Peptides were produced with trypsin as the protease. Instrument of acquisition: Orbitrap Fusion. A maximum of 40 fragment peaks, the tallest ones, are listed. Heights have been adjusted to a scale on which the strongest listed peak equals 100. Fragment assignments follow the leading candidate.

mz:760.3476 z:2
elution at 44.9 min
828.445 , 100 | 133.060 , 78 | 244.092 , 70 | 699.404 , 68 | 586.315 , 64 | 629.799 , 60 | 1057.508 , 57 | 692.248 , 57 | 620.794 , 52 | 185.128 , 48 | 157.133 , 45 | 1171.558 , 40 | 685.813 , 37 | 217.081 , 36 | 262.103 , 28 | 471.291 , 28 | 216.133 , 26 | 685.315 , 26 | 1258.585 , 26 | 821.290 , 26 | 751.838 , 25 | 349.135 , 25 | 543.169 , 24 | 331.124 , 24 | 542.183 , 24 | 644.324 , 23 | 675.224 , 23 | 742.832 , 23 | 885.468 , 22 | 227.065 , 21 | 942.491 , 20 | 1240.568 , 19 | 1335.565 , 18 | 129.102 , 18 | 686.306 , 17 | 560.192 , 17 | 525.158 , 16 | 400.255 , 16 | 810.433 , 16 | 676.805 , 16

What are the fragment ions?
133.060 is y1 +N, 262.103 is y2 +E, 349.135 is y3 +S, 692.248 is y7, 821.290 is y8 +E, 1335.565 is y13, 185.128 is b2 +IA, 400.255 is b4 +SK, 471.291 is b5 +A, 586.315 is b6 +D, 699.404 is b7 +L, 828.445 is b8 +E, 885.468 is b9 +G, 942.491 is b10 +G, 1057.508 is b11 +D, 1171.558 is b12 +N, 1258.585 is b13 +S, 629.799 is b13++, 244.092 is y2-H2O, 331.124 is y3-H2O, 560.192 is y5-H2O, 675.224 is y7-NH3, 810.433 is b8-H2O, 1240.568 is b13-H2O, 620.794 is b13-H2O++, 685.315 is b14-H2O++, 685.813 is b14-NH3++, 157.133 is a2, 751.838 is precursor-NH3++, 216.133 is int(SK), 217.081 is int(SE)

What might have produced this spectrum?
1) IASKADLEGGDNSEN (99%)

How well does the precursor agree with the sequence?
Computed m/z 760.3472, giving +0.6 ppm error.

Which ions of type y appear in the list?
y1, y2, y3, y7, y8 and y13.

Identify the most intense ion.
The peak at m/z 828.445 is the ion b8, which here means the first 8 residues (IASKADLE), charge 1+.